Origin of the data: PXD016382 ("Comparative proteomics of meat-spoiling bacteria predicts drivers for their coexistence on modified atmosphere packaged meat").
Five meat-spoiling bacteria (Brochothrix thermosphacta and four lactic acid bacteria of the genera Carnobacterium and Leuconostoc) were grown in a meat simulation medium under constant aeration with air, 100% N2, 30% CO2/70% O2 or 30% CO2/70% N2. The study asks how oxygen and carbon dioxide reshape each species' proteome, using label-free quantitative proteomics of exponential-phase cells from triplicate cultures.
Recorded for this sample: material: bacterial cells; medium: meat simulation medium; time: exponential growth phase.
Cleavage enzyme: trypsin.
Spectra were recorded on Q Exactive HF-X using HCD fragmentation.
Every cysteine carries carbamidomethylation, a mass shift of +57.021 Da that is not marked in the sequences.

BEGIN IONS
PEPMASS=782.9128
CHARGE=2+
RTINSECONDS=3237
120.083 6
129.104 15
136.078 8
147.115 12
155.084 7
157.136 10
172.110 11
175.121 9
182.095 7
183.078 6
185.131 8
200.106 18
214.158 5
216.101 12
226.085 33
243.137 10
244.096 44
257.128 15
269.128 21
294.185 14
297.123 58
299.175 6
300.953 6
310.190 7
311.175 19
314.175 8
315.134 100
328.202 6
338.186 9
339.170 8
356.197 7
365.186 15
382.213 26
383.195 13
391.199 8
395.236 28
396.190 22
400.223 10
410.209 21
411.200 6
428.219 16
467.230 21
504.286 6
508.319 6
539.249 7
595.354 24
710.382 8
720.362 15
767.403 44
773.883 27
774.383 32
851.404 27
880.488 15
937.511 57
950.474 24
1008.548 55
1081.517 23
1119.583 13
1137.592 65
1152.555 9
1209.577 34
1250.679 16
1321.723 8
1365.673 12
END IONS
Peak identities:
y1 +K: 147.115
y2 +F: 294.185
y3 +T: 395.236
y4 +I: 508.319
y5 +S: 595.354
y6 +D: 710.382
y7 +G: 767.403
y8 +L: 880.488
y9 +G: 937.511
y10 +A: 1008.548
y11 +E: 1137.592
y12 +I: 1250.679
y13 +A: 1321.723
b2 +EN: 244.096
b3 +A: 315.134
b4 +I: 428.219
y1-H2O: 129.104
y11-H2O: 1119.583
b2-H2O: 226.085
b3-H2O: 297.123
b4-H2O: 410.209
b5-H2O: 539.249
a2: 216.101
a4: 400.223
internal AI-CO: 157.136
internal AI: 185.131
internal IE: 243.137
internal NAI: 299.175
internal AIE: 314.175
Imm-F: 120.083
Matches:
* ENAIEAGLGDSITFK (high)
Modifications: none | Molecular formula: C68H109N17O25 | Calculated monoisotopic mass: 1563.7781 Da | Intensity explained: 60% | Backbone bonds with an ion: 13 of 14 | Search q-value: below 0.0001
Another precursor seems to contribute: QAGVGAMVMSEISER, 2+, precursor 782.89. Ions: y1 175.121, b2 200.106, b3 257.128, b4 356.197, y3 391.199, y4 504.286, y6 720.362, y7 851.404, y8 950.474, y9 1081.517, y10 1152.555, y11 1209.577, y13 1365.673